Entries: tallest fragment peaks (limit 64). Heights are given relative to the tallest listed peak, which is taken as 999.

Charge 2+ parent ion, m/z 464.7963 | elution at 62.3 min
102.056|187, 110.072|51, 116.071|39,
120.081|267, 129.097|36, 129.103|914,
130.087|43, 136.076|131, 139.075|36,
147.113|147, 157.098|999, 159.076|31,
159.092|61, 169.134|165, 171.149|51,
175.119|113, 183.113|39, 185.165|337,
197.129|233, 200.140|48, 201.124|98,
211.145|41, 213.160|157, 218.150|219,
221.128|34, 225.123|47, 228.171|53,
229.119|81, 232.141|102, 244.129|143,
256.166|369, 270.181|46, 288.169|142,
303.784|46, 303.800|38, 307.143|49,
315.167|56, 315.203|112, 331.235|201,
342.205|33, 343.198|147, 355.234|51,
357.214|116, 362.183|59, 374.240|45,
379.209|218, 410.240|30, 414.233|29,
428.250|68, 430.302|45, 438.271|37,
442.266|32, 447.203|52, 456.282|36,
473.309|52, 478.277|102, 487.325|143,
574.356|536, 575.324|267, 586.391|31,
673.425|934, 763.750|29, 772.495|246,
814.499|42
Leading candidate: (+43.01)-LVVSGVIAK (0.90)
Modifications: carbamylation on the N-terminus
Theoretical neutral mass: 927.5753 Da
Error: +2.9 ppm
Share of listed intensity explained: 65%
Bonds covered: 8 of 8
Fragment annotation: 147.113 y1, 218.150 y2, 331.235 y3, 430.302 y4, 487.325 y5, 574.356 y6, 673.425 y7, 772.495 y8, 157.098 b1, 256.166 b2, 355.234 b3, 442.266 b4, 130.087 y1-NH3, 200.140 y2-H2O, 201.124 y2-NH3, 129.103 a1, 228.171 a2, 456.282 parent-NH3 2+, 185.165 int(VI-CO), 213.160 int(VI), 244.129 int(VSG), 270.181 int(GVI), 343.198 int(VVSG), 357.214 int(SGVI)

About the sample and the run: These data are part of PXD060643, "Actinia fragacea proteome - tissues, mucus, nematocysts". The origin of the sample is Actinia fragacea. Experimental condition: extract: SDT buffer protein extract, trypsin digest. Digestion of the proteins employed trypsin. The instrument was Q Exactive HF, and the fragmentation method was HCD.